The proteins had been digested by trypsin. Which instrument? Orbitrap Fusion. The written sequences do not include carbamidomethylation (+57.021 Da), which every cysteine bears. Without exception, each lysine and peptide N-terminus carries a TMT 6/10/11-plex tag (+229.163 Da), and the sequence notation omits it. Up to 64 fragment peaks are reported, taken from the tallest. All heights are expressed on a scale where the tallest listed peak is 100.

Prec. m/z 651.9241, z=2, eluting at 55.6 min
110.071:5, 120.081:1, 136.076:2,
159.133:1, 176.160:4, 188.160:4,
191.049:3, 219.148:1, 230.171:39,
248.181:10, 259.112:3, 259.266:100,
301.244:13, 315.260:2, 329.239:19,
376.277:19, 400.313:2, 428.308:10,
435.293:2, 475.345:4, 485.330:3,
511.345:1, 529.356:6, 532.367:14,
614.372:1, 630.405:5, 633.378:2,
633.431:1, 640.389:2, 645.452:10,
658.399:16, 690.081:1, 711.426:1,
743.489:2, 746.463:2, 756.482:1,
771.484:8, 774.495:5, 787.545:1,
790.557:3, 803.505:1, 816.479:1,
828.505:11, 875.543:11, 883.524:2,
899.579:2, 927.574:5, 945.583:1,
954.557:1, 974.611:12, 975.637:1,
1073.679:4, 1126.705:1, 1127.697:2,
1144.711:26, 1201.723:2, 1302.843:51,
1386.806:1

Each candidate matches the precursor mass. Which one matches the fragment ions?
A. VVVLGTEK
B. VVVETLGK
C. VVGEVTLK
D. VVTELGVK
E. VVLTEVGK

D, VVTELGVK. b and y ions matched to peaks: 6 for A, 6 for B, 8 for C, 14 for D and 8 for E.

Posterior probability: 0.99
Marked peaks:
376.277: y1
475.345: y2
532.367: y3
645.452: y4
774.495: y5
875.543: y6
974.611: y7
329.239: b1
428.308: b2
529.356: b3
658.399: b4
771.484: b5
828.505: b6
927.574: b7
756.482: y5-H2O
511.345: b3-H2O
640.389: b4-H2O
301.244: a1
400.313: a2
630.405: a4
743.489: a5
899.579: a7
1302.843: precursor
230.171: cleaved tag